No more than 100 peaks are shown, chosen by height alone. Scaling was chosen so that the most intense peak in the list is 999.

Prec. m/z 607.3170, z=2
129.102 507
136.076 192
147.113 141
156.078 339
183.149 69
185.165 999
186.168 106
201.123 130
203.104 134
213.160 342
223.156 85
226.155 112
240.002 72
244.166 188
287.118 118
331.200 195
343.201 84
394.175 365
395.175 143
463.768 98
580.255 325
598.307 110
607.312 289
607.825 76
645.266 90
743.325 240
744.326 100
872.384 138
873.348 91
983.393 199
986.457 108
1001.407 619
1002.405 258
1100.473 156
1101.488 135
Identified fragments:
- 156.08: y1 +H
- 287.12: y2 +M
- 645.27: y5 +TQE
- 986.46: y8 +DIL
- 343.20: b3 +KVD
- 598.31: precursor-H2O++
Best match: KVDILTQEMH
ID confidence: strong, 90%
Mods: none
Precursor mass error: +1.8 ppm
Share of listed intensity explained: 12%
Cleavages seen: 5 of 9
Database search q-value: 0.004
Specificity: one end was not made by the enzyme
Order not fixed by the main ion series: K1-V2, T6-E8

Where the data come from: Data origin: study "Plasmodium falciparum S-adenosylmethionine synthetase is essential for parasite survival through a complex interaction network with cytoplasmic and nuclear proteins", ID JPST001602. Sample details: organism: Plasmodium falciparum; strain: NF54; extract: streptavidin pull-down of biotinylated proteins; method: nanoLC-MS/MS Orbitrap Exploris 480 DDA positive mode. For digestion, trypsin was used. The experiment used HCD for fragmentation.